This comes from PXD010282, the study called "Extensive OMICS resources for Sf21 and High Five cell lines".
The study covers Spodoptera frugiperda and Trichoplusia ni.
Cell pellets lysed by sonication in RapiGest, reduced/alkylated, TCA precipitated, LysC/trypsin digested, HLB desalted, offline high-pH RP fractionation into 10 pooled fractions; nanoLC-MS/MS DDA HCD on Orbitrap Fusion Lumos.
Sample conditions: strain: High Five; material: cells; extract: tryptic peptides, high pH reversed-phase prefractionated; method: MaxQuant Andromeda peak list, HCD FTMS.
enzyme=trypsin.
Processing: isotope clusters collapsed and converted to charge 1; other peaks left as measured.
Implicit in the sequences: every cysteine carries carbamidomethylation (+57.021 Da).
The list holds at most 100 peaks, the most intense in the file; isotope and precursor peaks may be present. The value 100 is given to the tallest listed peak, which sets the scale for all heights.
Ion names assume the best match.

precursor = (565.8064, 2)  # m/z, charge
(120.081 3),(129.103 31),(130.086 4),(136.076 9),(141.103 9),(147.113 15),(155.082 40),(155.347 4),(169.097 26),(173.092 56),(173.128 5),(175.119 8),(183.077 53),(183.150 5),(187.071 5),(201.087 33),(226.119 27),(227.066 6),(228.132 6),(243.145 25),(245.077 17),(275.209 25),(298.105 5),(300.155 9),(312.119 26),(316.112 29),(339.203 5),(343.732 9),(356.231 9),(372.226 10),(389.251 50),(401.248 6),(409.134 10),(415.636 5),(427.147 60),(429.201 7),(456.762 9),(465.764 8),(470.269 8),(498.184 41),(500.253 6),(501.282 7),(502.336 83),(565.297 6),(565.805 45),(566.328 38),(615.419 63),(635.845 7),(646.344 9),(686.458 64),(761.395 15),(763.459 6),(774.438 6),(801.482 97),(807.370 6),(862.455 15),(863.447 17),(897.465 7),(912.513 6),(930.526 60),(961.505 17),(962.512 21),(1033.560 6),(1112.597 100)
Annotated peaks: 129.103 is y1-H2O, 130.086 is y1-NH3, 147.113 is y1, 173.092 is a2, 183.077 is b2-H2O, 187.071 is int(DA), 201.087 is b2, 227.066 is int(ED-H2O), 228.132 is int(IN), 243.145 is int(NK), 245.077 is int(ED), 275.209 is y2, 298.105 is int(AED-H2O), 300.155 is int(DAI), 312.119 is b3-H2O, 316.112 is int(AED), 343.732 is y6++, 356.231 is int(INK), 372.226 is y3-NH3, 389.251 is y3, 401.248 is y7++, 427.147 is b4-H2O, 429.201 is int(EDAI), 456.762 is y8-H2O++, 465.764 is y8++, 498.184 is b5-H2O, 501.282 is y9++, 502.336 is y4, 565.805 is prec++, 615.419 is y5, 686.458 is y6, 801.482 is y7, 912.513 is y8-H2O, 930.526 is y8
Candidate: EAEDAIINKK
Confidence: near certain
Competing matches: -
Error: +0.3 ppm; Share of listed intensity explained: 69%